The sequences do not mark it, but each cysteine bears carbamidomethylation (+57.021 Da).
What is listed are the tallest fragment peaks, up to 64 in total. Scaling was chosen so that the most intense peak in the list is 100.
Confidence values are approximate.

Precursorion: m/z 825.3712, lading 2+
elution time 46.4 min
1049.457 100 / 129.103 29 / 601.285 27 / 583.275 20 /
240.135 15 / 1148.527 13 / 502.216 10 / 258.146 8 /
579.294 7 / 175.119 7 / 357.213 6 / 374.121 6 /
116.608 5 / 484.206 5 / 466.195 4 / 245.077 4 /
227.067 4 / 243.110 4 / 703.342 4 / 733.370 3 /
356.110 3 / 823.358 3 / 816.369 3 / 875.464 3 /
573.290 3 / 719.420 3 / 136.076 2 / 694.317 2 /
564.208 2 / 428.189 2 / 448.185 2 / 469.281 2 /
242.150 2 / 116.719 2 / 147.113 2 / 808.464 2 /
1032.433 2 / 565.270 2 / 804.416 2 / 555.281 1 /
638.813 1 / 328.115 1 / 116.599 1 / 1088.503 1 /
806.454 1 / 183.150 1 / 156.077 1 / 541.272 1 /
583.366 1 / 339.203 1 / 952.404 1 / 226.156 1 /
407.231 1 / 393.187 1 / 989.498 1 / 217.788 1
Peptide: EDEKVPEEDEFQR (firm, 99%)
Molecular formula: C69H104N18O29; Precursor mass error: +3.7 ppm; Backbone bonds with an ion: 9 of 12; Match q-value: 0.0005; Taxon: Nematostella vectensis
Marked peaks:
1049.457 100 y8 / 129.103 29 ? / 601.285 27 b5 / 583.275 20 b5-H2O /
240.135 15 internal EK-H2O / 1148.527 13 y9 / 502.216 10 b4 / 258.146 8 internal EK /
579.294 7 y4 / 175.119 7 y1 / 357.213 6 internal EKV / 374.121 6 b3 /
116.608 5 ? / 484.206 5 b4-H2O / 466.195 4 ? / 245.077 4 b2 /
227.067 4 b2-H2O / 243.110 4 ? / 703.342 4 y11++ / 733.370 3 ? /
356.110 3 b3-H2O / 823.358 3 y6 / 816.369 3 precursor-H2O++ / 875.464 3 ? /
573.290 3 a5 / 719.420 3 ? / 136.076 2 ? / 694.317 2 y5 /
564.208 2 ? / 428.189 2 ? / 448.185 2 ? / 469.281 2 ? /
242.150 2 ? / 116.719 2 ? / 147.113 2 ? / 808.464 2 ? /
1032.433 2 y8-NH3 / 565.270 2 ? / 804.416 2 ? / 555.281 1 ? /
638.813 1 y10++ / 328.115 1 ? / 116.599 1 ? / 1088.503 1 ? /
806.454 1 ? / 183.150 1 ? / 156.077 1 ? / 541.272 1 ? /
583.366 1 ? / 339.203 1 internal EKV-H2O / 952.404 1 y7 / 226.156 1 ? /
407.231 1 ? / 393.187 1 ? / 989.498 1 ? / 217.788 1 ?

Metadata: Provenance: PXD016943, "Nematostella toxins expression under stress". The biological material was derived from Nematostella vectensis. Sample conditions: material: whole polyps (3 females pooled); strain: North Carolina population; treatment: control (20 °C, normal conditions). Digest: trypsin. The spectra come from Q Exactive, and fragmentation was by HCD.